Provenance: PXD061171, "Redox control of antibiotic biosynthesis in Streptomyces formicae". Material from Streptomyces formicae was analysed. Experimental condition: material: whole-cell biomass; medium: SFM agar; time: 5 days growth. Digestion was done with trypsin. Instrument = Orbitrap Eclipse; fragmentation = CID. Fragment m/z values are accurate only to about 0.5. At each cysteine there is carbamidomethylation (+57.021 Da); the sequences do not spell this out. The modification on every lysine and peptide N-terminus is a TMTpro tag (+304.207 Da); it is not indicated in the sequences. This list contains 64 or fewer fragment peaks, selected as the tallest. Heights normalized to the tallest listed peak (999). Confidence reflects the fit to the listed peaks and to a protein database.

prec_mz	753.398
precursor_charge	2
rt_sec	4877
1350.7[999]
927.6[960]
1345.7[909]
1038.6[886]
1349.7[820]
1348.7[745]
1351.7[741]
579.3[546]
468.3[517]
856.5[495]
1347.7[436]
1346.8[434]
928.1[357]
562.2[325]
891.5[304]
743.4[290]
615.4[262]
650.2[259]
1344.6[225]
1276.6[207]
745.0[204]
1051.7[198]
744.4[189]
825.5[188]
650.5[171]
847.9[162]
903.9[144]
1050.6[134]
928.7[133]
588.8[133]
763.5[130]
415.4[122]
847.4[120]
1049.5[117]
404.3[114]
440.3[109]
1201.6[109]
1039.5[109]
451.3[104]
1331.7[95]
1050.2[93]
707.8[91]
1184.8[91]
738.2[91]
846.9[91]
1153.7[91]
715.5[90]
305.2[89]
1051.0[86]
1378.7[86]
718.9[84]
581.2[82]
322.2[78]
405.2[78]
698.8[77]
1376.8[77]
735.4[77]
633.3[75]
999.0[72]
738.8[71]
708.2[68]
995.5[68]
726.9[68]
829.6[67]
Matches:
  YFQIAPCFR [0.99]
Molecular formula: C65[13C]7H105N15[15N]2O16S | Theoretical neutral mass: 1504.7821 Da | Matched intensity: 35% | Bond coverage: 7 of 8 | Protein: Aspartate--tRNA ligase (aspS, A0ABY3WCB5) | Location: 213-221 | Neutral mass: 1504.781 Da
Peak assignments: y2 +FR (322.2); y4 +PC (579.3); y6 +IA (763.5); y7 +Q (891.5); y8 +F (1038.6); b1 +Y (468.3); b2 +F (615.4); b3 +Q (743.4); b4 +I (856.5); b5 +A (927.6); b8 +PCF (1331.7); y2-NH3 (305.2); y4-NH3 (562.2); y5-NH3 (633.3); a1 (440.3); a3 (715.5); y8 M+1 (1039.5)